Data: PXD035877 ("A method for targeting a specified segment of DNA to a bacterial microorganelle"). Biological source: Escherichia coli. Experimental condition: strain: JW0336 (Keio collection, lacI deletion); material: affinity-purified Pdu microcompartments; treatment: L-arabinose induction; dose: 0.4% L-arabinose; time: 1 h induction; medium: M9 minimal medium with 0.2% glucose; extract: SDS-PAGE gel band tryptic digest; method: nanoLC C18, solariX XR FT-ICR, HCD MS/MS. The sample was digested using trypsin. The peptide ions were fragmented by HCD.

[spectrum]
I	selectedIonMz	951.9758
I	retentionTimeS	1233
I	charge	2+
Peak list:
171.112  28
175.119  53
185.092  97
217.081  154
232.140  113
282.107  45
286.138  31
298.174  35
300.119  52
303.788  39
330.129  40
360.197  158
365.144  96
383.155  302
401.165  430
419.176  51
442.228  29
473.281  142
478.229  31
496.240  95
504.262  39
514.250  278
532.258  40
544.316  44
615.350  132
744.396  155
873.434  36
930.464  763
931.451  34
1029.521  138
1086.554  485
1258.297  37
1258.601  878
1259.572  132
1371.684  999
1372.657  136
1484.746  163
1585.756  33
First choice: DTTTIID[+57.0215]GVGEEAAIQGR 90%
Chemical formula: C78H131N23O32; Mass error: +2.1 ppm; Share of listed intensity explained: 83%; Bond coverage: 15 of 17; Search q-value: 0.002; Source protein: Chaperonin GroEL (groEL, P0A6F7); Taxon: Escherichia coli; Neutral mass: 1901.937 Da
Identified fragments: {"1371.684": "y13", "1258.601": "y12", "930.464": "y9", "1086.554": "y11", "401.165": "b4-H2O", "514.250": "b5-H2O", "1484.746": "y14", "360.197": "y3", "744.396": "y7", "217.081": "b2", "473.281": "y4", "1029.521": "y10", "615.350": "y6", "232.140": "y2", "175.119": "y1", "300.119": "b3-H2O", "419.176": "b4", "544.316": "y5", "330.129": "int. EEA", "532.258": "b5", "504.262": "a5", "873.434": "y8", "286.138": "int. ID[+57.0215]", "442.228": "int. ID[+57.0215]GV"}